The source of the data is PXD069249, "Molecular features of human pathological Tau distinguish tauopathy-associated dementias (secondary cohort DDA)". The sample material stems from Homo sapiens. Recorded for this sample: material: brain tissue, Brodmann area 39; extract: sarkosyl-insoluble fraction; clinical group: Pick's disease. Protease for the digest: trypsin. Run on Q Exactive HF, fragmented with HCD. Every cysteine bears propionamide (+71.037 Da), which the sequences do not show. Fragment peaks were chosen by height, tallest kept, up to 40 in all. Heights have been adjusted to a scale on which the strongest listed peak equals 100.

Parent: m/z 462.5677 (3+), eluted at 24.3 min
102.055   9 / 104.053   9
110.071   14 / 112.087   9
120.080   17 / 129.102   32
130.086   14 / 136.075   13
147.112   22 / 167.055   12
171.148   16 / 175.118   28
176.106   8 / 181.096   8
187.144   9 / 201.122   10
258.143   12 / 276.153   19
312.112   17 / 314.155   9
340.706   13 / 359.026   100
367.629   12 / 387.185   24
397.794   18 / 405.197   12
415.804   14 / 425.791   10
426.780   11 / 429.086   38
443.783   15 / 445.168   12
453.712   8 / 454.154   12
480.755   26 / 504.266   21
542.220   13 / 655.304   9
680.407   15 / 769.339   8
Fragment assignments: 102.055 -> imm. E | 110.071 -> imm. H | 129.102 -> y1-H2O | 130.086 -> y1-NH3 | 147.112 -> y1 | 258.143 -> y2-H2O | 276.153 -> y2 | 387.185 -> y3-H2O | 405.197 -> y3 | 504.266 -> y4 | 542.220 -> b5 | 655.304 -> b6 | 769.339 -> b7
ID: SSHETLNIVEEK - 0.99
Chemical formula: C58H96N16O23
Matched intensity: 31%
Backbone bonds with an ion: 7 of 11
Protein's organism: Homo sapiens
Neutral mass: 1384.681 Da
Residues the ladder does not order: S1-T5